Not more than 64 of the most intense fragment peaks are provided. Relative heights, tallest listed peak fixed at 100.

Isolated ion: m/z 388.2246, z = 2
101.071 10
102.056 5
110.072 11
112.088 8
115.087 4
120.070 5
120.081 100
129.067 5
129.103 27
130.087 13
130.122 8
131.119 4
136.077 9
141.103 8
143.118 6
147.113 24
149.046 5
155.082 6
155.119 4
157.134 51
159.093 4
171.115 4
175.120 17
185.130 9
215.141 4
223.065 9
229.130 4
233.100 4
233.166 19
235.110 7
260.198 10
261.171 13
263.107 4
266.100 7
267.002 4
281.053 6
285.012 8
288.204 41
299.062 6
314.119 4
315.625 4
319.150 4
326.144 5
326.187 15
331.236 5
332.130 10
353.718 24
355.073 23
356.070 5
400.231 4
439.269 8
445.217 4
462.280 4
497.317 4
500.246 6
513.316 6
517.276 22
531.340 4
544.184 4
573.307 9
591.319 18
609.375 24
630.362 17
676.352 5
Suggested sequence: AIEMALK (high, 98%)
Mods: none
Calculated monoisotopic mass: 774.4310 Da
Mass error: +4.7 ppm
Bonds covered: 5 of 6
Protein match: 3-oxoacyl-[acyl-carrier-protein] synthase homolog (CEM1, P39525)
Position in protein: 301-307
Protein's organism: Saccharomyces cerevisiae
Neutral mass: 774.435 Da
Order not shown by the fragments: A1-I2
Assignments:
m/z 157.134: a2
m/z 129.103: y1-18
m/z 147.113: y1
m/z 591.319: y5
m/z 130.087: y1-17
m/z 332.130: EMA internal
m/z 260.198: y2
m/z 185.130: b2
m/z 573.307: y5-18
m/z 331.236: y3
m/z 102.056: imm E
m/z 462.280: y4
m/z 445.217: b4
m/z 314.119: EMA-18 internal

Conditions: The material is from Saccharomyces cerevisiae. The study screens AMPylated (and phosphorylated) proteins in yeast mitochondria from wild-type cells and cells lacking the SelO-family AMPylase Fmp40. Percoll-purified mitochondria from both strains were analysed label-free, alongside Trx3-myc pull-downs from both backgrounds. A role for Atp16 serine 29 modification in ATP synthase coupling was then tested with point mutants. Sample conditions: material: mitochondria; genotype: fmp40 deletion; method: Orbitrap Exploris 480, DDA positive mode. The enzyme used for digestion was trypsin. Fragmentation technique: HCD.